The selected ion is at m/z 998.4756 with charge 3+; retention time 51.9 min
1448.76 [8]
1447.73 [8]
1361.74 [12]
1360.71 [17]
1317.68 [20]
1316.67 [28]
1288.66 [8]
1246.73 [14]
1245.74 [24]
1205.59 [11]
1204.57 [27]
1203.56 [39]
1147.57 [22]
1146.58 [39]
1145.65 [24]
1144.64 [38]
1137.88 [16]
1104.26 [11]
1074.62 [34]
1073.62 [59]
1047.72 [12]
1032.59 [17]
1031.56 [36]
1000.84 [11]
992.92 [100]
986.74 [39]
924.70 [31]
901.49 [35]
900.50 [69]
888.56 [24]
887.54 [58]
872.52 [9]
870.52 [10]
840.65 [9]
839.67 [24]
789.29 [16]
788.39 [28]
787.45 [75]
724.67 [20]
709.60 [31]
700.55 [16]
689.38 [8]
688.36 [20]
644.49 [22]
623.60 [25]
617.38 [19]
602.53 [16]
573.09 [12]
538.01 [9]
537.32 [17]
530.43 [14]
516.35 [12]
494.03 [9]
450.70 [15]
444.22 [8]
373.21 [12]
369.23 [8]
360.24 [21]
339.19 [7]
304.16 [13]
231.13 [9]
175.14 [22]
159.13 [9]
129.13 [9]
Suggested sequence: RTDEDAVLMDGLTESDTASVNENGLGKR, secure
Modified residues: none; Monoisotopic mass: 2992.4044 Da; Precursor mass error: +0.2 ppm; Share of listed intensity explained: 88%; Cleavages seen: 21 of 27; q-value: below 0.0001; Protein match: Isoform A of RNA-binding protein FXR1 (Fxr1, Q61584-2); Protein positions: 510-537; Species: Mus musculus; Observed mass: 2992.405 Da; Order not fixed by the main ion series: R1-D3, E4-D5, N21-E22, G24-L25, G26-K27
Peak annotations: 992.92 [p-H2O³⁺], 787.45 [b(7)], 900.50 [b(8)], 1073.62 [y(10)], 887.54 [y(8)], 986.74 [y(9)], 1203.56 [b(11)], 1146.58 [b(10)], 1144.64 [y(11)], 1031.56 [b(9)], 901.49 [b(8) isotope], 1074.62 [y(10) isotope], 924.70 [y(18)²⁺], 709.60 [b(13)²⁺], 788.39 [b(7) isotope], 1316.67 [b(12)], 1204.57 [b(11) isotope], 623.60 [y(12)²⁺], 888.56 [y(8) isotope], 1245.74 [y(12)], 1145.65 [y(11) isotope], 839.67 [y(16)²⁺], 175.14 [y(1)], 644.49 [y(6)], 1147.57 [b(10) isotope], 360.24 [y(3)], 724.67 [y(14)²⁺], 688.36 [b(6)], 617.38 [b(5)], 1032.59 [b(9) isotope], 537.32 [y(10)²⁺], 1360.71 [y(13)], 602.53 [b(11)²⁺], 450.70 [b(8)²⁺], 530.43 [y(5)], 516.35 [b(9)²⁺], 1361.74 [y(13) isotope], 573.09 [y(11)²⁺], 373.21 [b(3)], 1047.72 [y(20)²⁺], 1104.26 [y(21)²⁺], 870.52 [y(8)-NH3], 872.52 [a(8)], 494.03 [y(9)²⁺], 129.13 [a(1)], 1447.73 [y(14)], 1288.66 [a(12)], 1448.76 [y(14) isotope], 689.38 [b(6) isotope], 444.22 [y(8)²⁺]

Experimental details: Species of origin: Mus musculus. The digesting enzyme was trypsin. Run on Orbitrap Fusion, fragmented with HCD. Fragment m/z values are accurate only to about 0.5.